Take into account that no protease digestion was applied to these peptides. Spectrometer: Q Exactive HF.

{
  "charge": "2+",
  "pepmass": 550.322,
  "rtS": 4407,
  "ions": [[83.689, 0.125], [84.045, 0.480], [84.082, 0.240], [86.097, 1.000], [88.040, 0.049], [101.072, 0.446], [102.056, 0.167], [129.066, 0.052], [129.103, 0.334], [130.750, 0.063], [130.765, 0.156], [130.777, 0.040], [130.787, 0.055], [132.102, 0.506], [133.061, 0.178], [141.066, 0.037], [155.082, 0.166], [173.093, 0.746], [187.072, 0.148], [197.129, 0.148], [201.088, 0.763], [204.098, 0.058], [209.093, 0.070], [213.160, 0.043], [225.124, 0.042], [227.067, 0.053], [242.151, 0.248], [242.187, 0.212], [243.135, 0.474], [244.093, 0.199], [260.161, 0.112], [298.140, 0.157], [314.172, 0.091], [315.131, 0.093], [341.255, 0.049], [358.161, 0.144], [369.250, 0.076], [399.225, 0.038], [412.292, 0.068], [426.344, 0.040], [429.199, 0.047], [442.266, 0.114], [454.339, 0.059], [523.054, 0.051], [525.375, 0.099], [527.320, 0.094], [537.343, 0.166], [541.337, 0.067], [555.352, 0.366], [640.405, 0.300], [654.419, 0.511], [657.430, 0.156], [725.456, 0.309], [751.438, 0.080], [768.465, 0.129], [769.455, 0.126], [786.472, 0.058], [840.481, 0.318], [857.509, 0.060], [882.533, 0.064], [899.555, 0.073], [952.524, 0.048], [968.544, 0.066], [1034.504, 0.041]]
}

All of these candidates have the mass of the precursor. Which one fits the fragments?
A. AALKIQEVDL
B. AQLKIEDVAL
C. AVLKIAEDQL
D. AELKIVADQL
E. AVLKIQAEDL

Choice D (AELKIVADQL). Matched fragment ions of the b and y series: 2 for A, 2 for B, 7 for C, 12 for D and 4 for E.

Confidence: near certain
Peak annotations: 86.097 -> immonium L/I, 201.088 -> b2, 173.093 -> a2, 654.419 -> b6, 132.102 -> y1, 84.045 -> immonium E-18, 243.135 -> y2-17, 101.072 -> immonium Q, 555.352 -> b5, 840.481 -> b8, 725.456 -> b7, 242.151 -> y2-18, 84.082 -> immonium K-17, 242.187 -> LK internal, 244.093 -> DQ internal, 102.056 -> immonium E, 537.343 -> b5-18, 187.072 -> AD internal, 358.161 -> y3-17, 768.465 -> y7-18, 442.266 -> b4, 260.161 -> y2, 315.131 -> ADQ internal, 314.172 -> b3, 899.555 -> y8, 412.292 -> KIVA internal, 968.544 -> b9, 882.533 -> y8-17, 454.339 -> LKIV internal, 786.472 -> y7, 341.255 -> KIV internal, 88.040 -> immonium D, 429.199 -> y4-17, 213.160 -> IV internal, 399.225 -> IVAD internal